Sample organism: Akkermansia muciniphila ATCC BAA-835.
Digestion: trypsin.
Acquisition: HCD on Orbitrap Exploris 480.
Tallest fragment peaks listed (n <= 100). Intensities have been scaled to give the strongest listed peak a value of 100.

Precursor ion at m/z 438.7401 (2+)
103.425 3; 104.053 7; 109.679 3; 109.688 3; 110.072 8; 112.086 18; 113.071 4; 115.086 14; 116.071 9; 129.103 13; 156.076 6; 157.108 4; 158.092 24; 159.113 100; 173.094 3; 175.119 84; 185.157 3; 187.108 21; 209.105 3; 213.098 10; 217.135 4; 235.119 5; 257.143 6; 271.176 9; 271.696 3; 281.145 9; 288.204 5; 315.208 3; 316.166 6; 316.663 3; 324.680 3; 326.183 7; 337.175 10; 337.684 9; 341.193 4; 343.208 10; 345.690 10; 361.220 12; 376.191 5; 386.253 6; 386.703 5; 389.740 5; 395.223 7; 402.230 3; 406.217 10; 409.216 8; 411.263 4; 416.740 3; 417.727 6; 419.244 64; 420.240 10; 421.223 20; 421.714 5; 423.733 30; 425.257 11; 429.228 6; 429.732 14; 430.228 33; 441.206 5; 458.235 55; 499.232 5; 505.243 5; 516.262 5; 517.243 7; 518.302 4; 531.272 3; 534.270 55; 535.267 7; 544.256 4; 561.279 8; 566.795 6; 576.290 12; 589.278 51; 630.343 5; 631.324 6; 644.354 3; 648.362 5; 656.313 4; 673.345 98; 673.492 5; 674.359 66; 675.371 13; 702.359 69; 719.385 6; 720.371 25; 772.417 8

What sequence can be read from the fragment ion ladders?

Given a precursor m/z of 438.7401 and a charge of 2+, the neutral mass equals 875.466 Da.

Start at 19.018 (water plus a proton) and follow the y series from the C-terminus:
y1 175.119: +156.101 = R
y2 288.204: +113.085 = L/I
y3 419.244: +131.040 = M
y4 534.270: +115.026 = D
Step from the final y ion to the whole peptide (MH+): 342.20 = residues left unassigned

b series from the N-terminal end, starting value H+ (1.007):
b2 187.108: +186.101 = maybe S + V; order not shown
b3 343.208: +156.100 = R
b4 458.235: +115.027 = D
b5 589.278: +131.043 = M
b6 702.359: +113.081 = L/I
The last b ion falls 156.10 short of MH+ minus water, which corresponds to R

These steps get as far as [gap 186.101]RDMLR, leaving the gaps open. Any L could be I.

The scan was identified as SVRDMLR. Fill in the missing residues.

- SV: calculated 186.100, observed 186.101
Calculated mass 875.465 Da; observed 875.466 Da.

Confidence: almost certain
Ions assigned:
175.119: y1
288.204: y2
419.244: y3
534.270: y4
345.690: y5++
395.223: y6++
187.108: b2
343.208: b3
458.235: b4
589.278: b5
702.359: b6
157.108: y1-H2O
158.092: y1-NH3
271.176: y2-NH3
516.262: y4-H2O
517.243: y4-NH3
673.345: y5-NH3
337.175: y5-NH3++
772.417: y6-NH3
326.183: b3-NH3
441.206: b4-NH3
159.113: a2
561.279: a5
429.732: prec-H2O++
430.228: prec-NH3++
104.053: Imm-M
112.086: Imm-R-NH3